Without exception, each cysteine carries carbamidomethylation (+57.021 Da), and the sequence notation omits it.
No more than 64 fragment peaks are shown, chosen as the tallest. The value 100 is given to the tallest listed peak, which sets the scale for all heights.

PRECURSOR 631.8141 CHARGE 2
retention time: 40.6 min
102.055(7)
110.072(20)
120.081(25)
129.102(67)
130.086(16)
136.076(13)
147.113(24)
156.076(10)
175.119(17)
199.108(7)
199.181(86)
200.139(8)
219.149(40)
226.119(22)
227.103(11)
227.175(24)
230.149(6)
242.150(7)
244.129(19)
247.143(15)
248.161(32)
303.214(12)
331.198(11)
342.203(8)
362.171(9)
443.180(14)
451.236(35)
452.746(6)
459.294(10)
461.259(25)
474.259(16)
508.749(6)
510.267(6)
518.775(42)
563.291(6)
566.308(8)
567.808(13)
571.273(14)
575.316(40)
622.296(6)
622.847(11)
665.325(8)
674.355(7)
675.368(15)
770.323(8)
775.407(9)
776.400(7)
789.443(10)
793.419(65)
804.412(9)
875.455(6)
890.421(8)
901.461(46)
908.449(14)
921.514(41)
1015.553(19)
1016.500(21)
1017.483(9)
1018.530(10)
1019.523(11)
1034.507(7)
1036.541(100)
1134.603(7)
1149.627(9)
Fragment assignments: y(1) +K 147.113; y(3) +PS 331.198; y(4) +K 459.294; y(6) +TD 675.368; y(7) +E 804.412; y(8) +P 901.461; y(8)++ 451.236; y(9) +D 1016.500; y(9)++ 508.749; b(2) +VF 247.143; b(3) +D 362.171; y(1)-H2O 129.102; y(1)-NH3 130.086; a(2) 219.149; int DPET 443.180; int PETDK 571.273; imm(E) 102.055; imm(F) 120.081
Likeliest peptide: VFDPETDKPSK
Estimated confidence: confident, 99%
Monoisotopic mass: 1261.6190 Da
Precursor mass error: -4.3 ppm
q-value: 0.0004
Source protein: Actin-related protein 2/3 complex subunit 3 (DPMN_010265, A0A9D4MYH8)
Position in protein: 147-157
Order not fixed by the main ion series: V1-F2, T6-D7, P9-S10

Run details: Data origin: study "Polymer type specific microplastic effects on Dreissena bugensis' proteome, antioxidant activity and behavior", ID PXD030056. The sample comes from Dreissena rostriformis bugensis. Protease used: trypsin. Run on Q Exactive HF-X.